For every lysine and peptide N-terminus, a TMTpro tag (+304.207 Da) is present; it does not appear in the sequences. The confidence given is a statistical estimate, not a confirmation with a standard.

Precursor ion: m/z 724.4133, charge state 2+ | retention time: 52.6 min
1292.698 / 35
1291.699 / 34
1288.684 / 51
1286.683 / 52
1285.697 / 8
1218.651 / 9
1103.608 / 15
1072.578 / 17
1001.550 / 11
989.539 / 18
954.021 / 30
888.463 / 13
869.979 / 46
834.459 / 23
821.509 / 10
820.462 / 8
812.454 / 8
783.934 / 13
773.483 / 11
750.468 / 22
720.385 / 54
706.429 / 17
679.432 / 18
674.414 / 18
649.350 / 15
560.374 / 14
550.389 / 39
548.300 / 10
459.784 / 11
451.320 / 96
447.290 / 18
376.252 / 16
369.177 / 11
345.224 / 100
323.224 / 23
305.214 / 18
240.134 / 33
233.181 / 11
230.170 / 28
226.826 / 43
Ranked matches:
1. AAINVGGTDGIR - 99%
Chemical formula: C55[13C]7H107N17[15N]2O20
Theoretical neutral mass: 1446.8115 Da
Error: +0.4 ppm
Share of listed intensity explained: 24%
Observed mass: 1446.812 Da
Residues the ladder does not order: G6-D9, G10-R12
Identified fragments:
345.224: y3
447.290: b2
305.214: whole tag
674.414: b4
1072.578: y11
376.252: b1
1103.608: b9
560.374: b3
888.463: y9
773.483: b5
1001.550: y10

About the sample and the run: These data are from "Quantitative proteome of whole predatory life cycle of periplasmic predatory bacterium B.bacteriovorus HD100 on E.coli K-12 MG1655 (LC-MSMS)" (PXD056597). This sample is of Bdellovibrio bacteriovorus HD100 origin. Conditions of this sample: strain: HD100 and K-12 MG1655; material: cell pellet; genotype: wild type; medium: Ca/HEPES buffer. Proteins were digested with trypsin. Instrument used: Orbitrap Fusion Lumos.